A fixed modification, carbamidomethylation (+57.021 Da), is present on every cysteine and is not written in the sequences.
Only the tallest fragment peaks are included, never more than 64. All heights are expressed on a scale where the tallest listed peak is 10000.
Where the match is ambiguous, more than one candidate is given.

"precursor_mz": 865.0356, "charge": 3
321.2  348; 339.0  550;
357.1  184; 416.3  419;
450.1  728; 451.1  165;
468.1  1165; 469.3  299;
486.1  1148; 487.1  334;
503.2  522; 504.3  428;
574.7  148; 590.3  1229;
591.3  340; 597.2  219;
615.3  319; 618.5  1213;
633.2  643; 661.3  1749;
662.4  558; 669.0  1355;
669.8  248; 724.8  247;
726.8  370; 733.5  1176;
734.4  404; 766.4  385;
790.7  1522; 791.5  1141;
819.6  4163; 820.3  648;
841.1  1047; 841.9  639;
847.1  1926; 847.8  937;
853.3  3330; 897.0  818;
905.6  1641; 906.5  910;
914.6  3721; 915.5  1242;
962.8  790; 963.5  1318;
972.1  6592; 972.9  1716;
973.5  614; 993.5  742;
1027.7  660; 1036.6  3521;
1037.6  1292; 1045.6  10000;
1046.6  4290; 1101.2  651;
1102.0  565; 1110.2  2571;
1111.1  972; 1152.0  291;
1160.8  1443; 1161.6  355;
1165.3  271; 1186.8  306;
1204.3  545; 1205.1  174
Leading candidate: EGSTEFDW[Trp->Kynurenin]GDETSRDSEASSVAAR (good, 90%)
PTMs: oxidation to kynurenine on W8 | Calculated monoisotopic mass: 2592.0848 Da | Error: +0.1 ppm | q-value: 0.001 | From protein: Protein capicua homolog (CIC, Q96RK0) | Protein positions: 553-576 | Species: Homo sapiens | Observed mass: 2592.085 Da | Stretches of unproven order: E1-G2, G9-D10, S13-E17, V21-R24
Peak identities:
y4	416.3
b5-H2O or y5-NH3	486.1
y5	503.2
y6	590.3
y6 iso1	591.3
y12 2+	618.5
b6-H2O	633.2
y7	661.3
y7 iso1	662.4
y13 2+	669.0
y14 2+	733.5
b7	766.4
y15 2+ or y8	790.7
y16 2+	819.6
y17-H2O 2+	905.6
y17 2+	914.6
y18 2+	972.1
y19 2+	1045.6
y20 2+	1110.2
y21 2+	1160.8
y22 2+	1204.3

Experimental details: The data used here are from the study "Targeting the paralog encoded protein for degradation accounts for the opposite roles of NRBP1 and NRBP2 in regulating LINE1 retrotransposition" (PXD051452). Origin (species): Homo sapiens. Sample conditions: strain: MCF-7; material: cells; extract: immunoprecipitate, in-gel trypsin digest. Peptides were produced with trypsin as the protease. Expect fragment mass errors of up to 0.5 m/z.